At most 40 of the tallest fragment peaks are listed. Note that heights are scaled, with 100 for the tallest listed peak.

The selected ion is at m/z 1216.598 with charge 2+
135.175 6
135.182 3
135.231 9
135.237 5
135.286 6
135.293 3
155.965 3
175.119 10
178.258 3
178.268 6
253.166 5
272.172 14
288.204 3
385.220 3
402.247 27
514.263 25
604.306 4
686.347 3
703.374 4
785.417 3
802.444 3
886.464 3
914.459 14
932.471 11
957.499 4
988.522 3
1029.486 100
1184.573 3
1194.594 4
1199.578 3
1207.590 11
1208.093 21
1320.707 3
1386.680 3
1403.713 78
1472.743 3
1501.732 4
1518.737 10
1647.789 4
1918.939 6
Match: IREDATVEN(deam)GLNMWVVSDNLR - 99%
Formula: C103H166N30O36S; Intensity explained: 79%; Cleavages seen: 12 of 20; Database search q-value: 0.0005; Taxon: Rhizobium etli; Order taken from the database: I1-D4, A5-T6, G10-M13, S17-D18
Fragment ions: 175.119 [y1+], 253.166 [b2-NH3+], 288.204 [y2+], 385.220 [y3-NH3+], 402.247 [y3+], 514.263 [b4+], 604.306 [y5+], 686.347 [b6+], 703.374 [y6+], 785.417 [b7+], 802.444 [y7+], 886.464 [a8+], 914.459 [b8+], 988.522 [y8+], 1029.486 [b9+], 1207.590 [precursor-H2O++], 1208.093 [precursor-NH3++], 1386.680 [y12-NH3+], 1403.713 [y12+], 1518.737 [y13+], 1647.789 [y14+], 1918.939 [y17+]

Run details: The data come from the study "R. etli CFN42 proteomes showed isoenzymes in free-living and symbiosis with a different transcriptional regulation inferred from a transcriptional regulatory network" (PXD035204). The origin of the sample is Rhizobium etli CFN 42. Enzyme: trypsin. Setup: LTQ, HCD.